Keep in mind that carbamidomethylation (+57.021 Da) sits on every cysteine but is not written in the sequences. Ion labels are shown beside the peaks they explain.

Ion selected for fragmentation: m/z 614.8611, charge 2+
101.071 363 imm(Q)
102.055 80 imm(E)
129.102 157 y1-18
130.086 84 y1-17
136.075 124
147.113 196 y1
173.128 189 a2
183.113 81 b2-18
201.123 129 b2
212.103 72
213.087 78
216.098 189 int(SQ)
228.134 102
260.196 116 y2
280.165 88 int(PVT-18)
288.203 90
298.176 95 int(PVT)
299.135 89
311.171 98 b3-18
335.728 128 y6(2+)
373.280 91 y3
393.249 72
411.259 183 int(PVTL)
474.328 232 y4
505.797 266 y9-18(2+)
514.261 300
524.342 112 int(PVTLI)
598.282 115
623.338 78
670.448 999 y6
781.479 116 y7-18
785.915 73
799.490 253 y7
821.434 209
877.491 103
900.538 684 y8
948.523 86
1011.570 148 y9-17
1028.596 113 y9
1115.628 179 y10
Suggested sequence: LSQTEPVTLIK, 99%
Formula: C55H97N13O18
Monoisotopic mass: 1227.7075 Da
Precursor error: +0.2 ppm
Explained intensity: 77%
Backbone bonds with an ion: 9 of 10
Source protein: Titin (TTN, Q8WZ42)
Protein's organism: Homo sapiens
Observed mass: 1227.708 Da
Residues whose order the peaks leave open: P6-V7

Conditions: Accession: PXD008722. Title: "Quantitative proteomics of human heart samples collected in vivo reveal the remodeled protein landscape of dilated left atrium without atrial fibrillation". This one is from Homo sapiens. Recorded for this sample: material: right atrium biopsy; clinical group: mitral valve regurgitation; fraction: 12. The protease here was trypsin. Recorded with HCD fragmentation (instrument: Q Exactive).